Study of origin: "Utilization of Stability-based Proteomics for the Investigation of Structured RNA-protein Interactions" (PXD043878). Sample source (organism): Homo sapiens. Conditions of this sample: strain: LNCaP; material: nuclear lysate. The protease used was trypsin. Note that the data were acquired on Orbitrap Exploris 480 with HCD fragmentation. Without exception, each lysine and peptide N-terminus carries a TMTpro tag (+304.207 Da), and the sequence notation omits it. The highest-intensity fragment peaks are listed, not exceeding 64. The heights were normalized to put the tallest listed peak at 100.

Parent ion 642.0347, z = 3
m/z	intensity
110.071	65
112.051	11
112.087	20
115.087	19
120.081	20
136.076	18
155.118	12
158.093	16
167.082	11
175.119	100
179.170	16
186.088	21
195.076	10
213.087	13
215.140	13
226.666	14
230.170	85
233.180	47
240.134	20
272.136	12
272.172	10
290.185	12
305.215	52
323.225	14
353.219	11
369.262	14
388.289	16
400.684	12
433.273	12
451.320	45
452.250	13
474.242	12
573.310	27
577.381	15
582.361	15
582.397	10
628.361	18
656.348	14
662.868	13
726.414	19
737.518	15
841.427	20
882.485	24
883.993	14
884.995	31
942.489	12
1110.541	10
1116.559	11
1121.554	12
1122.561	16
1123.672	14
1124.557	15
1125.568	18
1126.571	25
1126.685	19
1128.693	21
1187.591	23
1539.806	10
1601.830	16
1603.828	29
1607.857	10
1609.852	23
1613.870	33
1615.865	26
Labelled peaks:
451.320: y1
582.361: y2
726.414: y4
942.489: y6
1116.559: y8
1187.591: y9
737.518: b1
369.262: b1++
628.361: b7++
662.868: b8-H2O++
305.215: intact tag
Top hit: KASSSEGSMK 0.90
Mods: only the fixed ones; Calculated mass: 1923.0917 Da; Intensity explained: 18%; Bonds covered: 7 of 9; Protein: HMG domain-containing protein 4 (HMGXB4, Q9UGU5); Observed mass: 1923.082 Da; Order not fixed by the main ion series: S5-E6